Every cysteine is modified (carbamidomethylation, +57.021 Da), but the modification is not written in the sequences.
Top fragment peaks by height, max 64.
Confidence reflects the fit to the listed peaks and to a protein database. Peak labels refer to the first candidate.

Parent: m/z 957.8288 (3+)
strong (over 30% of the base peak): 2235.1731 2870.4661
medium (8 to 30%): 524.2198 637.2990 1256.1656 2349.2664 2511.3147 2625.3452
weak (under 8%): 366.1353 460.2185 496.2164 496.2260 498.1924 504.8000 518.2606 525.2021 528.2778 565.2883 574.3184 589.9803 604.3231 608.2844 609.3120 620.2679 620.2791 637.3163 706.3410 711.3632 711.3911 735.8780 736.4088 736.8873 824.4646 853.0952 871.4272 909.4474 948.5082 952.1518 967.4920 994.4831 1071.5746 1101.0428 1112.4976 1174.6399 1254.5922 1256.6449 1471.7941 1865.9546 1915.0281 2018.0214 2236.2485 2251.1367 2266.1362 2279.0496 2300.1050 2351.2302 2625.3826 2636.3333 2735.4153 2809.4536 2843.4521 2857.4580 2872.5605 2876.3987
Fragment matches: 574.32 = y5, 711.39 = y6 +H, 824.46 = y7 +I, 948.51 = y17^2, 2235.17 = y20 +PIE, 1174.64 = y21^2 +I, 2511.31 = y22 +Y, 1256.17 = y22^2, 2625.38 = y23 +N, 524.22 = b4, 637.30 = b5 +I, 460.22 = b4-CH4SO, 620.28 = b5-NH3, 2636.33 = b23-H2O, 496.23 = a4, 609.31 = a5, 952.15 = p-NH3^3
Proposed peptide: M(ox)VNYIPIEGMVSQ(deam)NVLNKIHNIQ(deam)AK (confidence 0.20); M(ox)VNYIPIEGMVSQ(deam)NVLNKIHN(deam)IQAK (confidence 0.15); M(ox)VNYIPIEGMVSQN(deam)VLNKIHNIQ(deam)AK (confidence 0.15); M(ox)VNYIPIEGMVSQNVLN(deam)KIHNIQ(deam)AK (confidence 0.15); another sequence or form (confidence 0.35)

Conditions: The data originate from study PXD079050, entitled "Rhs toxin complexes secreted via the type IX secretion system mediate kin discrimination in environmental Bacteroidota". Origin (species): Chryseobacterium nematophagum. Digestion of the proteins employed trypsin. The mass spectrometer used for acquisition was timsTOF HT.